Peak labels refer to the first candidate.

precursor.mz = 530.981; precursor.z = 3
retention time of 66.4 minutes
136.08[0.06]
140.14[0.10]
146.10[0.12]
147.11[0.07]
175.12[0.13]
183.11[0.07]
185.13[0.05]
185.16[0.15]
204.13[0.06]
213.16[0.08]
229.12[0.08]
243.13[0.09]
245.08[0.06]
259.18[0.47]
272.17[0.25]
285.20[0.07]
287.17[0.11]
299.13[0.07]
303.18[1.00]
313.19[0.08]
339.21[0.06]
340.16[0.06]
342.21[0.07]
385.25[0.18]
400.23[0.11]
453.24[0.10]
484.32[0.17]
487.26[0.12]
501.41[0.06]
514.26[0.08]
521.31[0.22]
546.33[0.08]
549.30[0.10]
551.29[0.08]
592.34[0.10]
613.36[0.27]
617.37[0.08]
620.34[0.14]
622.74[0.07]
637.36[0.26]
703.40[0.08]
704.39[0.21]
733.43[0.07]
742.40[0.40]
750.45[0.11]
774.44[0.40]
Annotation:
  175.12 y1 +R
  272.17 y2 +P
  385.25 y3 +L
  484.32 y4 +V
  613.36 y5 +E
  742.40 y6 +E
  340.16 b3 +(cam)-GPQ
  453.24 b4 +L
  637.36 b6 +LA
  750.45 b7 +L
  549.30 b5-NH3
  620.34 b6-NH3
  733.43 b7-NH3
Proposed peptides:
#1 (cam)-GPQLLALVEEVLPR	65%
#2 none of these	35%

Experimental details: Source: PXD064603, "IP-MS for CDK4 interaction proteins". The sample was prepared from Homo sapiens. Sample conditions: strain: HEK-293T; material: cells; genotype: Flag empty vector; treatment: anti-Flag immunoprecipitation; time: 48 h after transfection; extract: Flag M2-agarose pull-down, SDS-PAGE. Cleavage enzyme: trypsin. Acquisition details: instrument Orbitrap Fusion Lumos, fragmentation HCD.